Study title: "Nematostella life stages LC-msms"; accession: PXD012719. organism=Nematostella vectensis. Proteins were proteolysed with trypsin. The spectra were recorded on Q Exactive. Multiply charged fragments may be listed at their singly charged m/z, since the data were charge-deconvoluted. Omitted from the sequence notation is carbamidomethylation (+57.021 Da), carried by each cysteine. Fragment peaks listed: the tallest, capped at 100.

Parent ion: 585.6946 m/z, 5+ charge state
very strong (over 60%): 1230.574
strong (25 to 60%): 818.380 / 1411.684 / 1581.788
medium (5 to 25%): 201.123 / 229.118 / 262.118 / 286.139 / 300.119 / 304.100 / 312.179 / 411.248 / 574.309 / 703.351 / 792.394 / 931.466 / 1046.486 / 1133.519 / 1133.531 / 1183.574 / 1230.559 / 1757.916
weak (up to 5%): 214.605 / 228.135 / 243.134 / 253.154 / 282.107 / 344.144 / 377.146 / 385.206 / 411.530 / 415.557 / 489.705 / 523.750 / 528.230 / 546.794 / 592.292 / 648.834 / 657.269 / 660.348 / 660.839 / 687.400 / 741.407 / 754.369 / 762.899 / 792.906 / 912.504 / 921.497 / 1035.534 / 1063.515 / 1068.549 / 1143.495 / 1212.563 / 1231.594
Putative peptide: GLDIDDVKHVINFDLPSDIDEYVHR 0.99
Modifications: none
Calculated mass: 2923.4352 Da
Backbone bonds with an ion: 13 of 24
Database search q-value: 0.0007
Neutral mass: 2923.437 Da
Order taken from the database: G1-D3, I4-V10, I11-N12, F13-D14, H24-R25
Fragment annotation: 201.123 [LD-CO internal] | 228.135 [IN internal] | 229.118 [LD internal] | 262.118 [NF internal] | 282.107 [PSD-H2O internal] | 286.139 [b(3)] | 300.119 [PSD internal] | 312.179 [y(2)] | 344.144 [DID internal] | 377.146 [NFD internal] | 411.248 [y(3)] | 523.750 [y(8)++] | 528.230 [PSDID internal] | 546.794 [b(10)++] | 574.309 [y(4)] | 657.269 [PSDIDE internal] | 660.348 [b(12)++] | 703.351 [y(5)] | 818.380 [y(6)] | 931.466 [y(7)] | 1046.486 [y(8)] | 1133.519 [y(9)] | 1212.563 [y(10)-H2O] | 1230.574 [y(10)] | 1581.788 [b(14)]